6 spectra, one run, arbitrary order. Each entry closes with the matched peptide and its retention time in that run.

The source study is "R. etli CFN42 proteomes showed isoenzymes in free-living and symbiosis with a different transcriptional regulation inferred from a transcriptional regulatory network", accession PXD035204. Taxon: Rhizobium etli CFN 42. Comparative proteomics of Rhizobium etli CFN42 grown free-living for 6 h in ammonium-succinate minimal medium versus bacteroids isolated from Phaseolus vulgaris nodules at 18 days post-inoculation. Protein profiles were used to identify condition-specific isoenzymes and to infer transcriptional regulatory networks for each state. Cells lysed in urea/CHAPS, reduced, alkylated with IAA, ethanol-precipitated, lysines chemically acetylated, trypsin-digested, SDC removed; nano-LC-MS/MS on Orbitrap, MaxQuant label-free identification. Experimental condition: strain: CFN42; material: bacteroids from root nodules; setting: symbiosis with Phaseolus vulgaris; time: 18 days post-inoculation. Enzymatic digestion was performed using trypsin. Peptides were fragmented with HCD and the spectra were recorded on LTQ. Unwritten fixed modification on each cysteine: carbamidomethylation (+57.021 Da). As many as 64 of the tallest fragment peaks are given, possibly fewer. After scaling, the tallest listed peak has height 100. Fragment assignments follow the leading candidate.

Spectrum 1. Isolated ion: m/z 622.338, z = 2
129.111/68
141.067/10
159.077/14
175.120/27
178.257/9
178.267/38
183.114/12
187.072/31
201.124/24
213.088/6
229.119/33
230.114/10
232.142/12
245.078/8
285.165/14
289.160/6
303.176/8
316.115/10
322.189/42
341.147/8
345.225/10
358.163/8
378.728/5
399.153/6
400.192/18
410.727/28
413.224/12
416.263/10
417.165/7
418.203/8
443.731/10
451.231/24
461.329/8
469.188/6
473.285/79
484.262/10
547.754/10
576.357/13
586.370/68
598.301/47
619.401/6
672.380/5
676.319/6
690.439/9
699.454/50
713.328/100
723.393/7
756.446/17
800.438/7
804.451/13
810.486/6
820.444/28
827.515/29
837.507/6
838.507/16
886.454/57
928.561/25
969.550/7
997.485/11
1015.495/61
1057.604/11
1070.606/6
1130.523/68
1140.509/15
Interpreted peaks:
a2	159.08
y1	175.12
b2	187.07
y2	232.14
b3	316.12
y3	345.23
b4-H2O	399.15
y4	416.26
b4	417.17
y5	473.29
y6	586.37
y7	699.45
y8-NH3	810.49
y8	827.52
y9	928.56
y10	1057.60
Best candidate: GEETQLLGALGR
Match confidence: very strong
tR = 117.7 min

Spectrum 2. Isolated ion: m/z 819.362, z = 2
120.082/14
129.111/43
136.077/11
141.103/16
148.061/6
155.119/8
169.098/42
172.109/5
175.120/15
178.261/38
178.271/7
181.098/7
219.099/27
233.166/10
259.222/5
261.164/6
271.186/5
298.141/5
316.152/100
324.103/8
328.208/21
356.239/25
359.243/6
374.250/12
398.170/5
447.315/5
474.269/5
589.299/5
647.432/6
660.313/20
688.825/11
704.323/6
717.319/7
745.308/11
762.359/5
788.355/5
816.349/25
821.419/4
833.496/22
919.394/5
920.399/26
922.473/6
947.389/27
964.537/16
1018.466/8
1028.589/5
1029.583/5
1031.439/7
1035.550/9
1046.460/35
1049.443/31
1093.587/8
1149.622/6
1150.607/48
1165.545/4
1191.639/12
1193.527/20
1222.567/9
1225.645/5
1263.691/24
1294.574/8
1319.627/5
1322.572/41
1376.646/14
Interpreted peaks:
imm. F	120.08
imm. Y	136.08
y1	148.06
y2	219.10
y3-H2O	298.14
y3	316.15
b2	324.10
a6	717.32
b6	745.31
a7	788.36
b7	816.35
a8	919.39
b8	947.39
a9	1018.47
b9	1046.46
b10	1193.53
a11	1294.57
b11	1322.57
Best candidate: YCINGHAMVFEPAE
Match confidence: very strong
tR = 120.5 min

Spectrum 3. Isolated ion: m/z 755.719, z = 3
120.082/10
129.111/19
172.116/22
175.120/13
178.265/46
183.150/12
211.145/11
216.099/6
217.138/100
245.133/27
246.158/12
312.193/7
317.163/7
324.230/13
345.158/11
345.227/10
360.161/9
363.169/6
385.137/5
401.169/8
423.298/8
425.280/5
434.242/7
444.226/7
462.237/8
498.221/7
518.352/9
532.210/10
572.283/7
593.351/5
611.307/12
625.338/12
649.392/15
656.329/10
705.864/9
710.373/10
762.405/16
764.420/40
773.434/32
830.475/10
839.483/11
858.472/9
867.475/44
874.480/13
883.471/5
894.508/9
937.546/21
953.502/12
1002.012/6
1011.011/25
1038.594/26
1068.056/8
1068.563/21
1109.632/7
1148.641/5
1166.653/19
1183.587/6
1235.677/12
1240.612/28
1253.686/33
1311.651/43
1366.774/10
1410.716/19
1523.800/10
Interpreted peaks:
y1	175.12
PI-CO internal	183.15
PI internal	211.15
a2	217.14
b2	245.13
PIL internal	324.23
b3	360.16
DGDP internal	385.14
LDGD internal	401.17
PILV internal	423.30
b5	532.21
y12^2	656.33
y13^2	705.86
y14^2	762.41
y6	773.43
y16-H2O^2	858.47
y16^2	867.48
y7	874.48
y18^2	953.50
y19-H2O^2	1002.01
y19^2	1011.01
y9	1068.56
y10	1183.59
y11	1240.61
y12	1311.65
y13	1410.72
y14	1523.80
Best candidate: MLDGDPILVAGDGHTPWTLTR
Match confidence: very strong
tR = 155.4 min

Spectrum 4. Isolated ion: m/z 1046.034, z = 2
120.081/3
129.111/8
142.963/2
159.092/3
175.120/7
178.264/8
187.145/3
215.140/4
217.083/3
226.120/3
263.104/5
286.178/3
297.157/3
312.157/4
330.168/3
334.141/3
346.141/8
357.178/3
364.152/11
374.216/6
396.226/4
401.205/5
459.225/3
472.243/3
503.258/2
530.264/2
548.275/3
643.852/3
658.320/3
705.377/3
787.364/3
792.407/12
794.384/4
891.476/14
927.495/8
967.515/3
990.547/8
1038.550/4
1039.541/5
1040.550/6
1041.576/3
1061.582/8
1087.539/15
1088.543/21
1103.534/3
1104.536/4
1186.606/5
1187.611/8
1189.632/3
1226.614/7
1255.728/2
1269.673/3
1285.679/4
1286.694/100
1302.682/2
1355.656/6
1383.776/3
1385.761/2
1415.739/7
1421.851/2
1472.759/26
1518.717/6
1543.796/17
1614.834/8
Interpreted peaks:
imm. F	120.08
y1	175.12
TL-CO internal	187.15
TL internal	215.14
DT internal	217.08
PQ internal	226.12
b2	263.10
TLA internal	286.18
PQA internal	297.16
DTL-H2O internal	312.16
DTL internal	330.17
b3-H2O	346.14
b3	364.15
PQAV internal	396.23
DTLA internal	401.21
b4-H2O	459.23
b5-H2O	530.26
b5	548.28
y12^2	643.85
b7-H2O	658.32
y6	705.38
b8-H2O	787.36
y7	792.41
y8	891.48
y9	990.55
y10	1061.58
y11	1189.63
y12-NH3	1269.67
y12	1286.69
y13	1415.74
y14	1472.76
y15	1543.80
y16	1614.83
Best candidate: FDTLAAGEPQAVVSAMNTIR
Match confidence: very strong
tR = 160.4 min

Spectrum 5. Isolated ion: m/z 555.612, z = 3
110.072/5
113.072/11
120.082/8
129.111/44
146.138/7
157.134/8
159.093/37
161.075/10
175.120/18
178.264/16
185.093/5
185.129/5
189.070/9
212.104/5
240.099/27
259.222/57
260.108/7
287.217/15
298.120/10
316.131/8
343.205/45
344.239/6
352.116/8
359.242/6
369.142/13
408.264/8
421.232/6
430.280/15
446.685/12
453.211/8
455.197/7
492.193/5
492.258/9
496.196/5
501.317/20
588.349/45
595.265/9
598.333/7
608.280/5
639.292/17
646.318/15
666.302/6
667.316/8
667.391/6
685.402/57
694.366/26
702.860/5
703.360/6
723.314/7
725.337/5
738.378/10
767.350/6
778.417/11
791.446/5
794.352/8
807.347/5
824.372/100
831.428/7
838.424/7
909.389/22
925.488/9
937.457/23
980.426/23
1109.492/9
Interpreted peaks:
imm. H	110.07
imm. W	159.09
y1	175.12
y7^2	343.21
y3	359.24
y4	430.28
b9^2	455.20
b4	496.20
y5	501.32
y6	588.35
b5	595.27
b6	666.30
y7-H2O	667.39
y7	685.40
b9	909.39
b10	980.43
Best candidate: WDGHVAGADAPSAAALR
Match confidence: very strong
tR = 85.8 min

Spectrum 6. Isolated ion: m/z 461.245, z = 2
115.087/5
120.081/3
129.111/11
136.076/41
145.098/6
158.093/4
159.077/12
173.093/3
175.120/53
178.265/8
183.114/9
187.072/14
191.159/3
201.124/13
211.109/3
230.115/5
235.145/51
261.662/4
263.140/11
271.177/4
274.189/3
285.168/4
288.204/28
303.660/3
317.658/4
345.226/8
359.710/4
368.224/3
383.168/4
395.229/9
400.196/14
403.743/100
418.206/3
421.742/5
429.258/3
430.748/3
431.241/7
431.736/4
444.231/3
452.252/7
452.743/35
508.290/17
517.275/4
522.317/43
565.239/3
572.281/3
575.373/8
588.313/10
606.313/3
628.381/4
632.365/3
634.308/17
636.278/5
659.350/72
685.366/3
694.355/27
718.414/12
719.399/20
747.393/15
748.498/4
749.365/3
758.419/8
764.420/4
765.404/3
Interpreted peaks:
imm. Y	136.08
y1-NH3	158.09
y1	175.12
a2	235.15
b2	263.14
y2-NH3	271.18
y2	288.20
y4	517.28
y5	588.31
y6	659.35
y7	758.42
Best candidate: YVAANDLR
Match confidence: very strong
tR = 46.3 min